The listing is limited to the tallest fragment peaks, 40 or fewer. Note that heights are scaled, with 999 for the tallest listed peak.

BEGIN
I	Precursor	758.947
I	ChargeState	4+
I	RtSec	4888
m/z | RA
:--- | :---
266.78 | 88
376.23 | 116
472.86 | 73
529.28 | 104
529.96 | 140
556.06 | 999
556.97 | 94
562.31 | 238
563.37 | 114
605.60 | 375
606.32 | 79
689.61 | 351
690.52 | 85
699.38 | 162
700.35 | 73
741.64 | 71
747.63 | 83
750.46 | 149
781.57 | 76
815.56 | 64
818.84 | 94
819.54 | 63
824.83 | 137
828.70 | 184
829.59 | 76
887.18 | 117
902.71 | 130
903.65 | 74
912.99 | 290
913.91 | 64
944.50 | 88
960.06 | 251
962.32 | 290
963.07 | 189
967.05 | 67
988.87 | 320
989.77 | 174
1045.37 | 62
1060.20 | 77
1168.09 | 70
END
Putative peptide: (+229.16)-VVK(+229.16)PLDVPAPSLEGDLGSTHWK(+229.16)
Match confidence: secure, 99%
Mods: a TMT 6/10/11-plex tag on the N-terminus, a TMT 6/10/11-plex tag on K3 and a TMT 6/10/11-plex tag on K22
Bond coverage: 10 of 21
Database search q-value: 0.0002
Protein match: Synemin (SYNM, O15061)
Assigned peaks: 556.06 -> b6^2+, 605.60 -> b7^2+, 689.61 -> b9^2+, 988.87 -> b15^2+, 962.32 -> y16^2+, 562.31 -> y2, 828.70 -> y13^2+, 699.38 -> y3, 902.71 -> b13^2+, 376.23 -> y1, 563.37 -> y2 iso1, 529.28 -> y7^2+, 944.50 -> y6, 781.57 -> b11^2+, 472.86 -> y6^2+, 700.35 -> y3 iso1, 1168.09 -> b19^2+, 819.54 -> y13-18^2+, 1045.37 -> b16^2+

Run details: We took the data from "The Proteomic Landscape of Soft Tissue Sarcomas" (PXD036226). Sampled organism(s): Homo sapiens. FFPE deparaffinisation, heat lysis, FASP trypsin digestion, TMT 11-plex labelling with pooled reference (131C), high-pH reversed-phase fractionation into 10 fractions, nanoLC on C18 50 cm, Orbitrap Fusion Lumos SPS-MS3. Sample details: material: formalin-fixed paraffin-embedded tumour tissue; clinical group: soft tissue sarcoma; mixed: 10 sarcoma patient samples plus pooled reference; fraction: high-pH fraction 05. Digest: trypsin. Instrument = Orbitrap Fusion Lumos; fragmentation = CID. Fragments were measured at unit resolution, so match them within 0.5 m/z.